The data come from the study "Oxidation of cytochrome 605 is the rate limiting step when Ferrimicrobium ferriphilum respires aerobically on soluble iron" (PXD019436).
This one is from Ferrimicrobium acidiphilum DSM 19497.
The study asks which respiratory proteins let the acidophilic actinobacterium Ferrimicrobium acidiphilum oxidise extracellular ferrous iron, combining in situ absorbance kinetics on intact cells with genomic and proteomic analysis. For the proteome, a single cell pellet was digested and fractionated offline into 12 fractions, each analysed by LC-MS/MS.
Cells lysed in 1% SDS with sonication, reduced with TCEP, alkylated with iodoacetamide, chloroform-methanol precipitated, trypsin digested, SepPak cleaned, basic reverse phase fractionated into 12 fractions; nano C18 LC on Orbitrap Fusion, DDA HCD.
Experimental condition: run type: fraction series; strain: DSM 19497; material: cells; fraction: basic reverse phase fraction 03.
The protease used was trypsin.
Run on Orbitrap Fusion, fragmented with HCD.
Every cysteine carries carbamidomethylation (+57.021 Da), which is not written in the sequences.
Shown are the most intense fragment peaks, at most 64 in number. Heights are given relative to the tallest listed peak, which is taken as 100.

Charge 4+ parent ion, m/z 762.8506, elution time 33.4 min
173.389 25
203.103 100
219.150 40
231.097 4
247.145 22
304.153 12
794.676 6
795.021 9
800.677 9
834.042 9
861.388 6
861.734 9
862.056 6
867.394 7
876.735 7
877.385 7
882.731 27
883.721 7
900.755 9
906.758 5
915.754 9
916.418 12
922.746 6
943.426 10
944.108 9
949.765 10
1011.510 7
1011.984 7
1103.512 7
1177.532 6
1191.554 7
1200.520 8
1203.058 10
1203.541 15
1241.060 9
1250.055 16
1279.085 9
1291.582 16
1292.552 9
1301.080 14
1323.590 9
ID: FVTEM[+15.9949]NSYAQSLGLHHTHYGDPSGVTPS
Certainty: uncertain
Neutral mass: 3047.373 Da
Labelled peaks:
m/z 203.103: y2
m/z 304.153: y3
m/z 247.145: b2
m/z 916.418: b16²⁺
m/z 1323.590: b24²⁺
m/z 882.731: b24³⁺
m/z 915.754: b25³⁺
m/z 1103.512: y21-H2O²⁺
m/z 219.150: a2
m/z 231.097: internal-TE